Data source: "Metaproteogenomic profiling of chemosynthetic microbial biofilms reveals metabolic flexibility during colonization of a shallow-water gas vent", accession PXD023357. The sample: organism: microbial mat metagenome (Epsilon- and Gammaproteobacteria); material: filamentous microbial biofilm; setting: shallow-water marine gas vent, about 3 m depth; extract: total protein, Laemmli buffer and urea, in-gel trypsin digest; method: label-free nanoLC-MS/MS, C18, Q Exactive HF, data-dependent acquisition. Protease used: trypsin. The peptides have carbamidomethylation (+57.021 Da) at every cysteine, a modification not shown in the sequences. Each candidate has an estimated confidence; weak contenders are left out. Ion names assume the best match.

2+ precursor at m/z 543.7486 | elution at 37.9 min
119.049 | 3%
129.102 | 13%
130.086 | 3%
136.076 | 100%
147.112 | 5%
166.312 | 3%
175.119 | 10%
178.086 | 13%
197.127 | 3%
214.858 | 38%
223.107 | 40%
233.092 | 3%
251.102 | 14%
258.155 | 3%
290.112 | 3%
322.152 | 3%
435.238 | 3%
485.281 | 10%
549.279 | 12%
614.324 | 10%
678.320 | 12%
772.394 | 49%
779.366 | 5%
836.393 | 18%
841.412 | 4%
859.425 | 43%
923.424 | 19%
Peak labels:
m/z 175.119: y1 +R
m/z 322.152: y2 +M[Oxidation]
m/z 435.238: y3 +L
m/z 549.279: y4 +N
m/z 678.320: y5 +E
m/z 779.366: y6 +T
m/z 836.393: y7 +G
m/z 923.424: y8 +S
m/z 251.102: b2 +YS
m/z 258.155: y2-CH4SO
m/z 485.281: y4-CH4SO
m/z 614.324: y5-CH4SO
m/z 772.394: y7-CH4SO
m/z 859.425: y8-CH4SO
m/z 233.092: b2-H2O
m/z 290.112: b3-H2O
m/z 223.107: a2
m/z 136.076: Imm-Y
Candidate: YSGTENLM[Oxidation]R
Conf.: 0.99
Precursor mass error: +1.4 ppm
Backbone bonds with an ion: 8 of 8
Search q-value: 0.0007
Neutral mass: 1085.483 Da
Order taken from the database: none